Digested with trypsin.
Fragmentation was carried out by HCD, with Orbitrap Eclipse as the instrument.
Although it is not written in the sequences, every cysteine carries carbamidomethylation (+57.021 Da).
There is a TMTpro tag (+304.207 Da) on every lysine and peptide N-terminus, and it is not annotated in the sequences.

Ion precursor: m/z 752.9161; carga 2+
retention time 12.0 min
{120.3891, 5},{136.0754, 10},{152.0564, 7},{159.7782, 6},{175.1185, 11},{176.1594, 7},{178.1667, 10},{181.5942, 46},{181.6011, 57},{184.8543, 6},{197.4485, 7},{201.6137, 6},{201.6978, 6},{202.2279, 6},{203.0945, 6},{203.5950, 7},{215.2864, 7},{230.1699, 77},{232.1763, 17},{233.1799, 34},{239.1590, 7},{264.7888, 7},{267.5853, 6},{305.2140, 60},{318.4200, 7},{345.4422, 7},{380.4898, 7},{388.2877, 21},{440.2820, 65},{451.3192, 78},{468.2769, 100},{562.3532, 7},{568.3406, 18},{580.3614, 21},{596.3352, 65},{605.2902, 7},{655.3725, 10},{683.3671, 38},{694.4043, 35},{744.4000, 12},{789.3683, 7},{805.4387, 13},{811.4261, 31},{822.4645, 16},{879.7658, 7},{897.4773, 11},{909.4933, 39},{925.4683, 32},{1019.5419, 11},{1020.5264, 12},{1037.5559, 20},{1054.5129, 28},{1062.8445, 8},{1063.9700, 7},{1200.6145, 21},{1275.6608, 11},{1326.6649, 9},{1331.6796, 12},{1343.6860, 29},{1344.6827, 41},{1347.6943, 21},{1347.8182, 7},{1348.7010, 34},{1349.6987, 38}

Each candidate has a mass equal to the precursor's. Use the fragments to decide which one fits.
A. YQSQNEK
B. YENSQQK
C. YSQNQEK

A, YQSQNEK. b and y ions matched to peaks: 12 for A, 4 for B and 8 for C.

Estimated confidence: 99%
Labelled peaks: 136.0754 = imm(Y), 305.2140 = whole tag, 440.2820 = a1+, 451.3192 = y1+, 468.2769 = b1+, 562.3532 = y2-H2O+, 568.3406 = a2+, 580.3614 = y2+, 596.3352 = b2+, 655.3725 = a3+, 683.3671 = b3+, 694.4043 = y3+, 744.4000 = precursor-NH3++, 805.4387 = y4-NH3+, 811.4261 = b4+, 822.4645 = y4+, 897.4773 = a5+, 909.4933 = y5+, 925.4683 = b5+, 1019.5419 = y6-H2O+, 1020.5264 = y6-NH3+, 1037.5559 = y6+, 1054.5129 = b6+